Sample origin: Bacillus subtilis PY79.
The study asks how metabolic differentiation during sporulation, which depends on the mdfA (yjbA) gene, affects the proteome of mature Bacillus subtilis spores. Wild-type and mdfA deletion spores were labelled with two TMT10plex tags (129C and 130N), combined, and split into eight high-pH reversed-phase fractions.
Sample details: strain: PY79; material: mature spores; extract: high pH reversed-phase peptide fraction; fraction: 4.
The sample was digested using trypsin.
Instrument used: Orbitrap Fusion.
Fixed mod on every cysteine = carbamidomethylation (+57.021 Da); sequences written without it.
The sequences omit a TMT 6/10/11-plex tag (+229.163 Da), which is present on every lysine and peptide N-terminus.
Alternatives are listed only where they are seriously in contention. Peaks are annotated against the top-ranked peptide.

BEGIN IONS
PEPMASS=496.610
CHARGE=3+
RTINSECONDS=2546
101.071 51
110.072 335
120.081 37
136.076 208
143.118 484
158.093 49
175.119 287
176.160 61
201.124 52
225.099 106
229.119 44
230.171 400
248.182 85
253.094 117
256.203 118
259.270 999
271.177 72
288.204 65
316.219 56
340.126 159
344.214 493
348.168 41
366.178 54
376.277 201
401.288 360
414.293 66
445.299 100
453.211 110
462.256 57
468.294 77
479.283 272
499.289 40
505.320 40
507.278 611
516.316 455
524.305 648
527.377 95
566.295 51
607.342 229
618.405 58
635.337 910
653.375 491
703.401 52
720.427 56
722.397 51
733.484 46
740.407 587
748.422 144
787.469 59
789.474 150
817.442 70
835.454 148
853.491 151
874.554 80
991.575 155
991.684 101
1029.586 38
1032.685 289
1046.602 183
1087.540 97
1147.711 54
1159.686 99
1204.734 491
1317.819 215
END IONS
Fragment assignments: {"175.119": "y_1 +R", "288.204": "y_2 +L", "401.288": "y_3 +I", "516.316": "y_4 +D", "653.375": "y_5 +H", "740.407": "y_6 +S", "853.491": "y_7 +I", "344.214": "b_1 +N", "507.278": "b_2 +Y", "635.337": "b_3 +Q", "748.422": "b_4 +I", "835.454": "b_5 +S", "1087.540": "b_7 +HD", "158.093": "y_1-NH3", "271.177": "y_2-NH3", "499.289": "y_4-NH3", "722.397": "y_6-H2O", "817.442": "b_5-H2O", "316.219": "a_1", "479.283": "a_2", "607.342": "a_3", "720.427": "a_4", "201.124": "int(IS)", "225.099": "int(SH)", "229.119": "int(DI)", "253.094": "int(HD)", "340.126": "int(SHD)", "366.178": "int(HDI)", "453.211": "int(ISHD)", "101.071": "immonium Q", "110.072": "immonium H", "136.076": "immonium Y", "230.171": "intact tag"}
Sequences that fit:
1. NYQISHDILR 99%
PTMs: only the fixed ones
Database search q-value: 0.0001
From protein: ATP-dependent RNA helicase DbpA (dbpA, P42305)
Location: 6-15
Organism: Bacillus subtilis
Measured neutral mass: 1486.808 Da
Order taken from the database: none